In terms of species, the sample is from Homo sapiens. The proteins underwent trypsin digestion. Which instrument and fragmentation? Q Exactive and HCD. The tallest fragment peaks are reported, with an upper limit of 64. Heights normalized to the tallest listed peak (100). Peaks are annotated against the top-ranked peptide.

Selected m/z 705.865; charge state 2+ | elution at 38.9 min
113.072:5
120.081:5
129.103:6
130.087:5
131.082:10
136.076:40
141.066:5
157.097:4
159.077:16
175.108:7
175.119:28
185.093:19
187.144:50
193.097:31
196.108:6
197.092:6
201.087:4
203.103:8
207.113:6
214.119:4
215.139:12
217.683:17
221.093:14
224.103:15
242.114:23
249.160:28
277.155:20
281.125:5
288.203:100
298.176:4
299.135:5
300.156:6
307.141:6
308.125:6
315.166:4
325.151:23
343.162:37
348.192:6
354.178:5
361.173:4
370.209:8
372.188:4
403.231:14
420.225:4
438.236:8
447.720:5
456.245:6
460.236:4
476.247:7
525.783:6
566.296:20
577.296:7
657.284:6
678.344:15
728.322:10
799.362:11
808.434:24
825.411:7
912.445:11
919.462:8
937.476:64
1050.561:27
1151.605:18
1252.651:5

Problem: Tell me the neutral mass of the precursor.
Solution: 1409.715 Da, which is the difference m/z − 1.00728 multiplied by 2.

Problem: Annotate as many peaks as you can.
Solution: 131.082 [a2], 136.076 [immonium Y], 141.066 [b2-18], 159.077 [b2], 175.108 [int(TT-28)], 175.119 [y1], 185.093 [int(TT-18)], 187.144 [int(TI-28)], 203.103 [int(TT)], 215.139 [int(TI)], 242.114 [b3-18], 288.203 [y2], 343.162 [b4-18], 354.178 [int(EK(+114.04)-18)], 361.173 [b4], 372.188 [int(EK(+114.04))], 403.231 [y3], 456.245 [b5-18], 460.236 [y6-18^2], 525.783 [y7^2], 566.296 [y4], 808.434 [y5], 919.462 [y6-18], 937.476 [y6], 1050.561 [y7], 1151.605 [y8], 1252.651 [y9]

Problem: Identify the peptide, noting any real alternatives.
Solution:
1. GTTTIEK(+114.04)YDLR, probability 99%

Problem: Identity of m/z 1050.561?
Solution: The signal at m/z 1050.561 corresponds to y7, namely the last 7 residues (IEKYDLR), charge 1+.